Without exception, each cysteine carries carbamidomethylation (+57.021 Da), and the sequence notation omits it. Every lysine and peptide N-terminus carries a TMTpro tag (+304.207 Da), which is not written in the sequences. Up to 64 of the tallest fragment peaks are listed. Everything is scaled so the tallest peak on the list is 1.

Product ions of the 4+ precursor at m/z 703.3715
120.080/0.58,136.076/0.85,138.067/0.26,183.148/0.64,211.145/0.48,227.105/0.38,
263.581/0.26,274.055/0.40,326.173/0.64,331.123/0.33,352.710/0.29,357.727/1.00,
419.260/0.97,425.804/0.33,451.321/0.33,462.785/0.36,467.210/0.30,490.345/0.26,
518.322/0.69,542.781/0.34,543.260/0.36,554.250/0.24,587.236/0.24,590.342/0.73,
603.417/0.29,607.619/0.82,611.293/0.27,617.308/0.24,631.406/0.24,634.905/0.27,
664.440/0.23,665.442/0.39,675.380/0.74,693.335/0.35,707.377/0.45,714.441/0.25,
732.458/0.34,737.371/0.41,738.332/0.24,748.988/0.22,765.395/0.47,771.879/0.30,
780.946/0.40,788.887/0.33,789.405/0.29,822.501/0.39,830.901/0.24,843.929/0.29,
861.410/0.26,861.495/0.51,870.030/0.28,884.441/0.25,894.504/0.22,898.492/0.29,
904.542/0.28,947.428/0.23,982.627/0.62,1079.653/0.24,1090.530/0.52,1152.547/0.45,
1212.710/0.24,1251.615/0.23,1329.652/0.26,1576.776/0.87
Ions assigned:
737.37	y6
884.44	y7 +F
1152.55	y9 +HM
1251.62	y10 +V
1576.78	y13 +PEV
788.89	y13++
1090.53	y18++
419.26	b1 +N
518.32	b2 +V
631.41	b3 +I
732.46	b4 +T
861.50	b5 +E
898.49	b13++
861.41	y14-H2O++
714.44	b4-H2O
603.42	a3
693.34	internal PEVVHM
120.08	immonium F
136.08	immonium Y
Top candidate: NVITEPIYPEVVHMFAVNMFR (99%)
Modifications: only the fixed ones
Theoretical neutral mass: 2809.4620 Da
Error: -1.8 ppm
Share of listed intensity explained: 34%
Protein match: Serine/threonine-protein phosphatase 2A 56 kDa regulatory subunit gamma isoform (PPP2R5C, Q13362)
Protein's organism: Homo sapiens
Neutral mass: 2809.457 Da

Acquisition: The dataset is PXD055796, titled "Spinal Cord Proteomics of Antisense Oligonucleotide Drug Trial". Sample: Homo sapiens. Recorded for this sample: run type: fraction series; material: spinal cord tissue; extract: high-pH reversed-phase peptide fraction; fraction: 28. The enzyme used for digestion was trypsin. Spectra from Orbitrap Astral, fragmentation method HCD.